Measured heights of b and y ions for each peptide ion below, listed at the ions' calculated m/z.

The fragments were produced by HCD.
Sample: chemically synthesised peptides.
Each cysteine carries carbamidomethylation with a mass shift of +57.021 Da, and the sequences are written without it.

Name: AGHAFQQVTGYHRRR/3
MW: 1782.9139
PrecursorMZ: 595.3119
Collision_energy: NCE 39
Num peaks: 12
129.066 5 b2
175.119 100 y1
266.125 100 b3
331.220 4 y2
337.162 27 b4
422.736 5 y6(2+)
484.230 8 b5
586.823 15 y9(2+)
650.853 18 y10(2+)
724.387 49 y11(2+)
759.905 69 y12(2+)
828.435 4 y13(2+)

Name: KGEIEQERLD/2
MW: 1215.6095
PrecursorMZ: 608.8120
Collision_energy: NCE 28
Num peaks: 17
134.045 2 y1
186.124 13 b2
247.129 5 y2
315.166 20 b3
403.230 15 y3
428.250 20 b4
485.751 32 b8(2+)
532.273 13 y4
542.293 38 b9(2+)
557.293 13 b5
660.331 33 y5
685.352 5 b6
789.374 57 y6
814.394 7 b7
902.458 33 y7
1031.500 20 y8
1088.522 100 y9

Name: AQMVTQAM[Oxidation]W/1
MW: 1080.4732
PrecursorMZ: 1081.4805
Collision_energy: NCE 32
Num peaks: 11
200.103 100 b2
205.097 3 y1
331.143 63 b3
352.133 42 y2
423.170 15 y3
430.212 14 b4
531.260 17 b5
551.228 3 y4
652.276 5 y5
659.318 5 b6
730.355 12 b7

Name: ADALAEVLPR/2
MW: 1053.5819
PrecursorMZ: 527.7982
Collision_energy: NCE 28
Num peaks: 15
175.119 8 y1
187.071 28 b2
258.108 100 b3
272.172 34 y2
342.706 2 y6(2+)
371.193 22 b4
385.256 24 y3
442.230 8 b5
484.324 28 y4
571.272 5 b6
613.367 46 y5
670.341 3 b7
684.404 74 y6
797.488 9 y7
868.525 4 y8

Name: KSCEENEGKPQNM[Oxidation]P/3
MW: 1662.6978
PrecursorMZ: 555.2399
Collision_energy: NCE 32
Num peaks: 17
116.071 100 y1
216.134 5 b2
263.106 9 y2
376.165 8 b3
439.171 9 b7(2+)
505.208 25 y4
602.260 14 y5
634.250 24 b5
644.285 30 b11(2+)
644.777 16 y11(2+)
701.307 67 b12(2+)
748.293 24 b6
774.825 19 b13(2+)
787.377 16 y7
877.336 15 b7
934.357 17 b8
1062.452 11 b9

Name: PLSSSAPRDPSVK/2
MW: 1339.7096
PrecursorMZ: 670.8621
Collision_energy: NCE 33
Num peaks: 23
147.113 14 y1
211.144 25 b2
246.181 10 y2
298.176 11 b3
333.213 5 y3
385.208 2 b4
430.266 89 y4
543.277 2 b6
545.293 2 y5
548.275 5 b11(2+)
565.794 10 y11(2+)
597.809 2 b12(2+)
622.336 9 y12(2+)
796.431 2 b8
798.447 21 y7
869.484 9 y8
911.458 100 b9
956.516 13 y9
1043.548 15 y10
1095.543 8 b11
1130.580 57 y11
1194.611 8 b12
1243.664 11 y12

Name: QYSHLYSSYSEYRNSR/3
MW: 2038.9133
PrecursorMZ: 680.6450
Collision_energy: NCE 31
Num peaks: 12
175.119 4 y1
292.129 6 b2
348.183 19 y5(2+)
483.719 12 b8(2+)
537.752 1 y8(2+)
581.268 7 y9(2+)
624.784 31 y10(2+)
706.315 100 y11(2+)
762.857 79 y12(2+)
831.387 31 y13(2+)
874.903 66 y14(2+)
956.435 7 y15(2+)

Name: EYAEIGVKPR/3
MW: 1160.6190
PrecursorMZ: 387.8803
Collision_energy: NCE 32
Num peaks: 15
175.119 9 y1
200.637 2 y3(2+)
250.171 3 y4(2+)
272.172 26 y2
278.682 38 y5(2+)
335.224 60 y6(2+)
364.150 2 b3
399.745 12 y7(2+)
400.267 35 y3
435.264 42 y8(2+)
499.335 15 y4
516.795 1 y9(2+)
556.357 100 y5
669.441 35 y6
798.483 6 y7

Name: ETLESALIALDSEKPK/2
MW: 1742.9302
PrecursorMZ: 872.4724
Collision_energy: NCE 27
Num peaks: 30
147.113 2 y1
231.098 9 b2
244.166 32 y2
344.182 10 b3
372.261 12 y3
473.224 11 b4
501.303 3 y4
557.329 1 y10(2+)
560.256 5 b5
588.335 20 y5
631.293 19 b6
636.364 9 y12(2+)
700.885 13 y13(2+)
703.362 22 y6
744.377 29 b7
757.427 27 y14(2+)
807.951 6 y15(2+)
816.446 34 y7
857.461 16 b8
887.483 100 y8
928.499 10 b9
1000.567 70 y9
1041.583 4 b10
1113.651 48 y10
1156.610 3 b11
1184.688 24 y11
1271.721 41 y12
1372.684 1 b13
1400.763 16 y13
1500.779 2 b14

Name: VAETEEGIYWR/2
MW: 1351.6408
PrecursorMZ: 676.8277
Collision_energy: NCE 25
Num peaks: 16
171.113 92 b2
300.155 46 b3
401.203 27 b4
524.262 81 y3
527.254 8 y8(2+)
530.246 23 b5
591.775 19 y9(2+)
637.346 19 y4
659.288 23 b6
694.367 92 y5
823.410 88 y6
829.394 12 b8
952.452 62 y7
1053.500 100 y8
1182.543 81 y9
1253.580 35 y10

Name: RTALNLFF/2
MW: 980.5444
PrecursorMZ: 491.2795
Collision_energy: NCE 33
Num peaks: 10
166.086 33 y1
221.642 1 b4(2+)
278.664 5 b5(2+)
313.155 17 y2
329.193 6 b3
335.206 2 b6(2+)
442.277 11 b4
556.320 94 b5
669.404 100 b6
816.473 28 b7

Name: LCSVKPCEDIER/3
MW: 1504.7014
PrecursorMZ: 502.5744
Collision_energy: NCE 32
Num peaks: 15
175.119 8 y1
274.122 10 b2
304.162 2 y2
417.246 11 y3
459.703 17 y7(2+)
523.750 33 y8(2+)
532.273 5 y4
573.285 3 y9(2+)
616.801 27 y10(2+)
661.315 4 y5
696.816 45 y11(2+)
821.346 6 y6
918.399 100 y7
1046.494 9 y8
1145.562 2 y9

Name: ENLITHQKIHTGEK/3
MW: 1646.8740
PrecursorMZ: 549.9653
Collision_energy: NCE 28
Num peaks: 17
147.113 7 y1
244.093 24 b2
286.145 3 y5(2+)
342.687 3 y6(2+)
357.177 10 b3
434.225 10 y4
470.764 7 y8(2+)
539.294 31 y9(2+)
571.283 14 y5
589.817 100 y10(2+)
646.359 79 y11(2+)
684.367 7 y6
702.902 59 y12(2+)
751.392 10 b13(2+)
759.923 14 y13(2+)
812.462 3 y7
940.521 3 y8